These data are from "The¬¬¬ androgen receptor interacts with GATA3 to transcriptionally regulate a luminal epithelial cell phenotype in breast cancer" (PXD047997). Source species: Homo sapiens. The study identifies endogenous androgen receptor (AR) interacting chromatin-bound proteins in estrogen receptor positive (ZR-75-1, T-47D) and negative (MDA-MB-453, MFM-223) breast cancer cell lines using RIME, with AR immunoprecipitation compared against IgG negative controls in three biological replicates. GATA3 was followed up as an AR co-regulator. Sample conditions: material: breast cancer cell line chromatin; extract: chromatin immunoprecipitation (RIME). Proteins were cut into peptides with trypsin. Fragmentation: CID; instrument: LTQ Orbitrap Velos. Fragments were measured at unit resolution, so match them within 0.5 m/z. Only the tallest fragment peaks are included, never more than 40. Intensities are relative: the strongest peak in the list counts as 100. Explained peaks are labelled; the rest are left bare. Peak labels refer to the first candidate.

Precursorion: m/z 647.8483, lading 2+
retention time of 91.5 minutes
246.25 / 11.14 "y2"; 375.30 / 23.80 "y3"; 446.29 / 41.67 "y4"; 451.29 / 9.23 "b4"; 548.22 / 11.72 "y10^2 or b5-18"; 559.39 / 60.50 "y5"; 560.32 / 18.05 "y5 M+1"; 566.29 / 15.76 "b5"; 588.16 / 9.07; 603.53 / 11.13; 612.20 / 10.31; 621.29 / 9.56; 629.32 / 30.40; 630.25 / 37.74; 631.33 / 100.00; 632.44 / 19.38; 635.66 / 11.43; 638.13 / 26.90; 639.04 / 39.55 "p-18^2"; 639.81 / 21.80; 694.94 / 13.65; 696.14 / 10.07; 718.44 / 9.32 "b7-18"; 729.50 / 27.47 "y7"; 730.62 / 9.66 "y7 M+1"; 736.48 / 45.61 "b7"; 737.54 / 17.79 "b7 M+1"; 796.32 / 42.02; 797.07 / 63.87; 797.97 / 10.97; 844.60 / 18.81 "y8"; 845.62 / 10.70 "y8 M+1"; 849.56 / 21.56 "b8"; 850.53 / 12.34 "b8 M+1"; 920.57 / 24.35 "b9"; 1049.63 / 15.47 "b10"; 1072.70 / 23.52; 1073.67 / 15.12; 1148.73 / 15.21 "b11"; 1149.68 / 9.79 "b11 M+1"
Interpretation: SLDLDGIIAEVK + a sodium ion in place of a proton (+21.982 Da) (site open)
Estimated confidence: fairly confident
Runners-up: none
Source protein: Keratin, type II cytoskeletal 7 (KRT7, P08729); Residues: 254-265; Taxon: Homo sapiens